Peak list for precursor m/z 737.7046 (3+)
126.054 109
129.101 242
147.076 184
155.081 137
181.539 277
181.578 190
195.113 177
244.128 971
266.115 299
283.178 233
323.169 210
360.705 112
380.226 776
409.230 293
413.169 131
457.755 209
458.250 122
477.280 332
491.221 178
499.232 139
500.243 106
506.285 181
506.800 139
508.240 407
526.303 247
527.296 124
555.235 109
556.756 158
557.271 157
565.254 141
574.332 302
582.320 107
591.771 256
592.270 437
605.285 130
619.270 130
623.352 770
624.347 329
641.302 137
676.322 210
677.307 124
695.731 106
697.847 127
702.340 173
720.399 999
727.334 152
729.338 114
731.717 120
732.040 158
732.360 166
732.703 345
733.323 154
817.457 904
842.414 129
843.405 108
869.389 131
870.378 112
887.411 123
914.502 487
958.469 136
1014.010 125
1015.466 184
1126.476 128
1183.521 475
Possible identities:
#1 QGPPQQGGHQQGPPPPPPGKPQ, probability 0.90
Share of listed intensity explained: 67%
Bond coverage: 10 of 21
Protein match: Salivary acidic proline-rich phosphoprotein 1/2 (PRH1, P02810)
Location: 126-147
Measured neutral mass: 2210.092 Da
Residues whose order the peaks leave open: Q1-H9, Q11-G12, P18-K20
Interpreted peaks:
| m/z | ion |
|---|---|
| 147.076 | y1 |
| 244.128 | y2 |
| 526.303 | y5 |
| 623.352 | y6 |
| 720.399 | y7 |
| 360.705 | y7 2+ |
| 817.457 | y8 |
| 409.230 | y8 2+ |
| 914.502 | y9 |
| 457.755 | y9 2+ |
| 506.285 | y10 2+ |
| 887.411 | b9 |
| 1015.466 | b10 |
| 508.240 | b10 2+ |
| 843.405 | b17 2+ |
| 266.115 | b3-NH3 |
| 491.221 | b5-NH3 |
| 733.323 | b8-NH3 |
| 869.389 | b9-H2O |
| 870.378 | b9-NH3 |
| 499.232 | b10-H2O 2+ |
| 1183.521 | b12-NH3 |
| 591.771 | b12-H2O 2+ |
| 592.270 | b12-NH3 2+ |
| 732.040 | precursor-NH3 3+ |
| 155.081 | int(GP) |
| 195.113 | int(PP) |
| 323.169 | int(PPQ) |
| 380.226 | int(PPGK) |
| 477.280 | int(PPPGK) |
| 574.332 | int(PPPPGK) |

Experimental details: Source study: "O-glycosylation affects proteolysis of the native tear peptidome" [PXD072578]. Taxon: Homo sapiens. Endogenous (native) tear fluid peptides were profiled to characterise circulating O-glycopeptides and how O-glycan proximity affects proteolytic cleavage. Tear fluid from two individual donors and one pooled sample was analysed label-free without enzymatic digestion. Conditions of this sample: material: tear fluid; extract: endogenous peptides (10 kDa filtrate). The samples were not digested with a protease. Tandem mass spectra were obtained on Orbitrap Eclipse by means of HCD fragmentation.